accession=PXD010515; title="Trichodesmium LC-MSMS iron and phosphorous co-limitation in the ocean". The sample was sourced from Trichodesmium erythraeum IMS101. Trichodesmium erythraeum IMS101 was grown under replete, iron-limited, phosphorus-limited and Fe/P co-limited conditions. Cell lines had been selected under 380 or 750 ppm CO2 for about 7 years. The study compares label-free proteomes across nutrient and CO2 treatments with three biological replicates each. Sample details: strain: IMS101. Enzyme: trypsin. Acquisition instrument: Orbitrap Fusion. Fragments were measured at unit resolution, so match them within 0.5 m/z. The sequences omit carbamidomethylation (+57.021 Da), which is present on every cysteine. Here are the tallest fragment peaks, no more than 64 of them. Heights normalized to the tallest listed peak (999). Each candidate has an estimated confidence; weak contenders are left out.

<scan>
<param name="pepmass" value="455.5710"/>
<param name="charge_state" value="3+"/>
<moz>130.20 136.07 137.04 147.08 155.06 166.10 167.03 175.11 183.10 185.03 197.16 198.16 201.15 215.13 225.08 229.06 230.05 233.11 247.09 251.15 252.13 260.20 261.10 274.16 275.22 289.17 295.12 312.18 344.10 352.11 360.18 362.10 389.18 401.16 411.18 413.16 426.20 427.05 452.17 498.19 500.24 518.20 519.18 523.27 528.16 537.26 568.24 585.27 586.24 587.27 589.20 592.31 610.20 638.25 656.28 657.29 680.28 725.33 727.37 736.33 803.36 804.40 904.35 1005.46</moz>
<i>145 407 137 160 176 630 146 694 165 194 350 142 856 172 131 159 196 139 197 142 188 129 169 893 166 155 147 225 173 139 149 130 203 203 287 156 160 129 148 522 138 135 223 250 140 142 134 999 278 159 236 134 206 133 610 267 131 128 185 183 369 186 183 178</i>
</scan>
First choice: VM[Oxidation]LTTFASSVHR (99%)
Modifications: oxidation on M2; Formula: C59H97N17O18S; Share of listed intensity explained: 37%; Organism: Trichodesmium erythraeum; Order not shown by the fragments: V1-M2
Ion assignments: 175.11 y1 | 312.18 y2 | 411.18 y3 | 498.19 y4 | 585.27 y5 | 656.28 y6 | 803.36 y7 | 904.35 y8 | 1005.46 y9 | 247.09 b2 | 360.18 b3 | 295.12 y2-NH3 | 568.24 y5-NH3 | 229.06 b2-H2O | 518.20 b10-H2O++ | 586.24 y5 isotope | 657.29 y6 isotope | 804.40 y7 isotope